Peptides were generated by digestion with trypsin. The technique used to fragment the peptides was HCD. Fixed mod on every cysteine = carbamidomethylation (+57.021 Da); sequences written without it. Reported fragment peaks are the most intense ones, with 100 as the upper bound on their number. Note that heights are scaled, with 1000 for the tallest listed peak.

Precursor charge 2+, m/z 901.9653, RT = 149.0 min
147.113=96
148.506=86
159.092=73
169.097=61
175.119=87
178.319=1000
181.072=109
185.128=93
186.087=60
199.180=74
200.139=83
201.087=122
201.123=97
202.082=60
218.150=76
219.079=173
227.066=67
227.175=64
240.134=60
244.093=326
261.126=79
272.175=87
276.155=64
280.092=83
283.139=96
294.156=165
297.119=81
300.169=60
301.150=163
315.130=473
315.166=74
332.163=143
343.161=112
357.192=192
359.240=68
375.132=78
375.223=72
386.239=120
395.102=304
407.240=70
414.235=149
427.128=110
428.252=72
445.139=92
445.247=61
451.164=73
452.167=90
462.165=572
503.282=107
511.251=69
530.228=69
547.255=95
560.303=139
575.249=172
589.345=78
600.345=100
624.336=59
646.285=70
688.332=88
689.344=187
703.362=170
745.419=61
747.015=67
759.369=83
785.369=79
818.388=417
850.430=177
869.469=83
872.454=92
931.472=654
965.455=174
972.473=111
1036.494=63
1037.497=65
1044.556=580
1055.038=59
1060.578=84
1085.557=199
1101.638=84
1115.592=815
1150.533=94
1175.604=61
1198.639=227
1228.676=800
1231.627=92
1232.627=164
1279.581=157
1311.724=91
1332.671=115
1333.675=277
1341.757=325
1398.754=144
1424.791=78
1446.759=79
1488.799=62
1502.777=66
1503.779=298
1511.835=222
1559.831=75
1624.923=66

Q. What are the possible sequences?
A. DQAM(ox)ILALLEENDLAK (99%)

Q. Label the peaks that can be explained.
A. 147.113: y1 +K, 218.150: y2 +A, 560.303: y5 +NDL, 689.344: y6 +E, 818.388: y7 +E, 931.472: y8 +L, 1044.556: y9 +L, 1115.592: y10 +A, 1228.676: y11 +L, 1341.757: y12 +I, 1488.799: y13 +M(ox), 1559.831: y14 +A, 244.093: b2 +DQ, 315.130: b3 +A, 462.165: b4 +M(ox), 575.249: b5 +I, 688.332: b6 +L, 759.369: b7 +A, 872.454: b8 +L, 200.139: y2-H2O, 201.123: y2-NH3, 428.252: y4-H2O, 1424.791: y13-CH4SO, 227.066: b2-NH3, 297.119: b3-H2O, 445.139: b4-NH3, 511.251: b5-CH4SO, 624.336: b6-CH4SO, 547.255: a5, 185.128: int. LA, 199.180: int. IL-CO, 219.079: int. AM(ox), 227.175: int. IL, 261.126: int. M(ox)I, 332.163: int. AM(ox)I, 343.161: int. NDL, 445.247: int. AM(ox)IL

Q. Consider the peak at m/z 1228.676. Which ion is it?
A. Ion y11 is the peak at m/z 1228.676: the last 11 residues (LALLEENDLAK), charge 1+.

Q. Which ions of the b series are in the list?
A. b2, b3, b4, b5, b6, b7 and b8.

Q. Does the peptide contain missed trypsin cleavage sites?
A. None were missed.